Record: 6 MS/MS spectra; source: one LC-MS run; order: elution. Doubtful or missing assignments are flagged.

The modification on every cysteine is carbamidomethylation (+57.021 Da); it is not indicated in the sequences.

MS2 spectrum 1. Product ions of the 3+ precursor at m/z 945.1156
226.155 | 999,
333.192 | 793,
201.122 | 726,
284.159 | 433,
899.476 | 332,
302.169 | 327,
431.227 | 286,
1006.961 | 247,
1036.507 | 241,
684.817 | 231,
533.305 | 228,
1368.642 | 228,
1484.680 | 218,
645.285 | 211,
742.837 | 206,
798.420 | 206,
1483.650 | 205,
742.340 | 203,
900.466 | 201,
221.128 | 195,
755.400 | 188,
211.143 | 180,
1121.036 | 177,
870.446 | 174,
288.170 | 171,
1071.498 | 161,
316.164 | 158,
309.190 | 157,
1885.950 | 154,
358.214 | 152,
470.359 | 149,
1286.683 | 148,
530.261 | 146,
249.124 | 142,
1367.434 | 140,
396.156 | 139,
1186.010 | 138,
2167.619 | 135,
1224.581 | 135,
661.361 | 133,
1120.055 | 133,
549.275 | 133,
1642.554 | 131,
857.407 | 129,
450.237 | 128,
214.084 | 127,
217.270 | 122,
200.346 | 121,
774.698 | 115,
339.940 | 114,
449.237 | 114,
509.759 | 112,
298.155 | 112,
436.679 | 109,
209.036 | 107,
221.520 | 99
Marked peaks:
333.192	y2 +WK
533.305	y4 +SI
661.361	y5 +Q
798.420	y6 +H
899.476	y7 +T
450.237	y7²⁺
1224.581	y10 +GMH
1368.642	y12 +GS
684.817	y12²⁺
1483.650	y13 +N(deam)
742.340	y13²⁺
1006.961	y18²⁺
201.122	b2 +TV
302.169	b3 +T
449.237	b4 +F
316.164	y2-NH3
509.759	y8-H2O²⁺
284.159	b3-H2O
431.227	b4-H2O
900.466	b8-H2O
1186.010	b22-NH3²⁺
211.143	int PI
221.128	int TF-CO
226.155	int PK
249.124	int TF
396.156	int TFM(ox)
530.261	int PIFGD
645.285	int PIFGDN(deam)
742.837	y13²⁺ iso1
Proposed peptide: TVTFM(ox)PKPIFGDN(deam)GSGMHTHQSIWK
Match probability: 0.90
Measured neutral mass: 2832.325 Da

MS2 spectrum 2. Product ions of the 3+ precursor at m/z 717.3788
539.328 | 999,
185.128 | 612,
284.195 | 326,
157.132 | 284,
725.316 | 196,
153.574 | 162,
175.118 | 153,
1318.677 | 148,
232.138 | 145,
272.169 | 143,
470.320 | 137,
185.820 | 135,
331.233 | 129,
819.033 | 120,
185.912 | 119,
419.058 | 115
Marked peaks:
175.118	y1 +R
272.169	y2 +P
539.328	y5 +PAV
185.128	b2 +LA
284.195	b3 +V
1318.677	y12-CH4SO
157.132	a2
Proposed peptide: LAVLANGQLSMM(ox)HIDPAVPR via the M+1 peak
Match probability: 0.45
Runners-up: LAVLANGQLSM(ox)MHIDPAVPR via the M+1 peak (prob. 0.40)
The site of the modification is ambiguous.
Measured neutral mass: 2149.115 Da (M+1 peak)

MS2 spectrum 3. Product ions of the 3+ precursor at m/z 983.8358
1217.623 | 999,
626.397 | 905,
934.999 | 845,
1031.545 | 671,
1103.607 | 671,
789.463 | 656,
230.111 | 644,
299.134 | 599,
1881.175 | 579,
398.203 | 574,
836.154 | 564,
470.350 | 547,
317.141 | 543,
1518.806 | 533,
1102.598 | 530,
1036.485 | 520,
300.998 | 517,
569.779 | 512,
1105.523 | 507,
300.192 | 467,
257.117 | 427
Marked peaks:
626.397	y6
789.463	y7 +Y
1031.545	y9 +NQ
1102.598	y10 +A
1217.623	y11 +D
230.111	b2 +TQ
317.141	b3 +S
299.134	b3-H2O
398.203	b4-H2O
300.192	int SVL
1103.607	y10 iso1
Proposed peptide: TQSVLVLHSDGIGTHWDANQYPGLLAR via the M+1 peak
Match probability: 0.90
Measured neutral mass: 2948.486 Da (M+1 peak)

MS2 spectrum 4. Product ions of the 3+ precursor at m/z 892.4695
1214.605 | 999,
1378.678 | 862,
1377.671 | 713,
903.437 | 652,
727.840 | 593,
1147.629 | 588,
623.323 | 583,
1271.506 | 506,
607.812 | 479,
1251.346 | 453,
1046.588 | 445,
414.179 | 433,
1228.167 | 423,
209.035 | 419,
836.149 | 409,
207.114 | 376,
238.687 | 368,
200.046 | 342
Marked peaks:
903.437	y8
1214.605	y11 +PTL
607.812	y11²⁺
1377.671	y12 +Y
1378.678	y12 iso1
Proposed peptide: FGIDISKDPVLIYPTLHYQN(deam)GGVK
Match probability: 0.55
Runners-up: FGIDISKDPVLIYPTLHYQ(deam)NGGVK (prob. 0.05)
The site of the modification is ambiguous.
Measured neutral mass: 2674.387 Da

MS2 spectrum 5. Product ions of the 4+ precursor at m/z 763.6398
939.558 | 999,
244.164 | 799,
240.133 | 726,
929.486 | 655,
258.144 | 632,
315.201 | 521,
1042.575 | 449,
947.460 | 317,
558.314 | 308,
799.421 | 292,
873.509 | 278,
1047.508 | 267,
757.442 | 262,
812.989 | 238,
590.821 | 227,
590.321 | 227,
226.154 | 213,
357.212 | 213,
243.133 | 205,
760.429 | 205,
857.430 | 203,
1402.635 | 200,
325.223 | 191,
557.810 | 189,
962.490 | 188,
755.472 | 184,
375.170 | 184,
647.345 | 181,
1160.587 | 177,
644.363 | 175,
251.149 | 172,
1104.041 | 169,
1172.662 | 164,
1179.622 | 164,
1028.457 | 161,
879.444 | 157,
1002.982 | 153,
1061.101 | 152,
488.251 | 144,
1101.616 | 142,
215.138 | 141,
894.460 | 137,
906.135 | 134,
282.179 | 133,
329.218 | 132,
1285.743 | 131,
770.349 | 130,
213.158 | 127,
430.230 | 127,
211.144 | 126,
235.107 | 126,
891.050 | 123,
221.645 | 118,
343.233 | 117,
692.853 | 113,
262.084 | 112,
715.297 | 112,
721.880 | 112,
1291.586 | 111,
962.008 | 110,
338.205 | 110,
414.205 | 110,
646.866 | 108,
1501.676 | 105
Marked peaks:
244.164	y2 +PK
315.201	y3 +A
430.230	y4 +D
644.363	y6 +TL
757.442	y7 +I
929.486	y9 +GD
1042.575	y10 +L
1179.622	y11 +H
590.321	y11²⁺
646.866	y12²⁺ +I
947.460	y17²⁺
1047.508	y19²⁺ +AE
1104.041	y20²⁺ +L
1160.587	y21²⁺ +L
258.144	b3 +IGS
226.154	y2-H2O
1002.982	y18-H2O²⁺
240.133	b3-H2O
213.158	int LV
215.138	int IT
243.133	int EI
251.149	int IH
262.084	int TC
357.212	int GSLV
375.170	int TCL
488.251	int TCLL
590.821	y11²⁺ iso1
Proposed peptide: IGSLVTCLLAEHGDYEIHLGDITLDAPK via the M+1 peak
Match probability: 0.99
Measured neutral mass: 3050.530 Da (M+1 peak)

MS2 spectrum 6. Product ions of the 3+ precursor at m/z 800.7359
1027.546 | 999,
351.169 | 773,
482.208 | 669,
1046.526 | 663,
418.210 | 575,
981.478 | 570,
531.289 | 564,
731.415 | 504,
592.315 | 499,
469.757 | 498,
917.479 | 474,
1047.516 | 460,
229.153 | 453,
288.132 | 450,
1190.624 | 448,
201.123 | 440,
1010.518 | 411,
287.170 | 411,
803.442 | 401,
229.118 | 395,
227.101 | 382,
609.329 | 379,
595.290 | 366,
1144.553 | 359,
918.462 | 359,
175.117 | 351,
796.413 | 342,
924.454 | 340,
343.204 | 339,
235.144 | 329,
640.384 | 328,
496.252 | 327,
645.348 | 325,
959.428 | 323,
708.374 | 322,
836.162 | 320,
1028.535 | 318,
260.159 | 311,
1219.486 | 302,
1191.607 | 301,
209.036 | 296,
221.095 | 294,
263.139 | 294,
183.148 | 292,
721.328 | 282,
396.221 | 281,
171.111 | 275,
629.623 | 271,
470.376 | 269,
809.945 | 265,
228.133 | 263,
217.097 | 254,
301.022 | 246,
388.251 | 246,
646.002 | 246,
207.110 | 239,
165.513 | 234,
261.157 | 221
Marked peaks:
351.169	y3 +GM(ox)K
482.208	y4 +M
595.290	y5 +L
708.374	y6 +L
924.454	y8 +ES
981.478	y9 +G
609.329	b6
1027.546	b10
1190.624	b11 +Y
287.170	y3-CH4SO
418.210	y4-CH4SO
592.315	b6-NH3
1010.518	b10-NH3
183.148	a2
496.252	int PGNLN
Proposed peptide: LPGNLNISFAYVEGESLLMGM(ox)K via the M+1 peak
Match probability: 0.85
Measured neutral mass: 2399.186 Da (M+1 peak)

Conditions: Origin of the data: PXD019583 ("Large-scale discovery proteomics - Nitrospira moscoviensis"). Material from Nitrospira moscoviensis was analysed. Recorded for this sample: run type: fraction series; strain: M-1; genome: NZ_CP011801.1; material: cells; medium: NOB mineral salts medium with nitrite; setting: membrane bioreactor, steady state; extract: soluble protein fraction, high pH reversed-phase fractionated; fraction: high pH fraction 7. Digested with trypsin. Spectra were acquired on Q Exactive.